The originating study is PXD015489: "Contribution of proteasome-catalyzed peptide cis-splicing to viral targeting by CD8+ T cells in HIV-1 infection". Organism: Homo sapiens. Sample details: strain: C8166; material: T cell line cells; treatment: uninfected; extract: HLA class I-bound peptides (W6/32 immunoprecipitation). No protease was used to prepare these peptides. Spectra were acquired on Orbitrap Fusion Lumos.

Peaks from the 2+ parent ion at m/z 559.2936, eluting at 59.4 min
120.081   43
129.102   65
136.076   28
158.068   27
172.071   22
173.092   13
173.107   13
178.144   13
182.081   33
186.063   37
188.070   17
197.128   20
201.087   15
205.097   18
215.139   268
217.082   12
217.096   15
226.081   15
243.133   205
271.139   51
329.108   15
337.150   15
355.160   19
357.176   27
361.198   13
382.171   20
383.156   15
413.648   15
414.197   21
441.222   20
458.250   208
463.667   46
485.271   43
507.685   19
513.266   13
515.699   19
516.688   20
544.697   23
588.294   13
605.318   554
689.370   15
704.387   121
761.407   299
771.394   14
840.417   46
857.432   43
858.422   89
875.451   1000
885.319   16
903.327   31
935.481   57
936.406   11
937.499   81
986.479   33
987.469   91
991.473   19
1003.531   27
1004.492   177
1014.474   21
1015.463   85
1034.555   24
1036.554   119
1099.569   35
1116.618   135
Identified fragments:
- y7, 875.451
- y4, 605.318
- y6, 761.407
- a2, 215.139
- y3, 458.250
- b2, 243.133
- y8, 1004.492
- y5, 704.387
- y8-NH3, 987.469
- y7-NH3, 858.422
- int. NGV, 271.139
- a5, 485.271
- Imm-F, 120.081
- y8-H2O, 986.479
- b3, 357.176
- int. NG, 172.071
- b4, 414.197
- y3-NH3, 441.222
- y1, 205.097
- b5, 513.266
- y2, 361.198
- y4-NH3, 588.294
Top candidate: LENGVFPRW [99%]
Modified residues: none | Elemental formula: C53H76N14O13 | Monoisotopic mass: 1116.5716 Da | Error: +0.9 ppm | Share of listed intensity explained: 72% | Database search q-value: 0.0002 | Protein match: Folliculin-interacting protein 1 (FNIP1, Q8TF40) | Observed mass: 1116.573 Da | Residues whose order the peaks leave open: none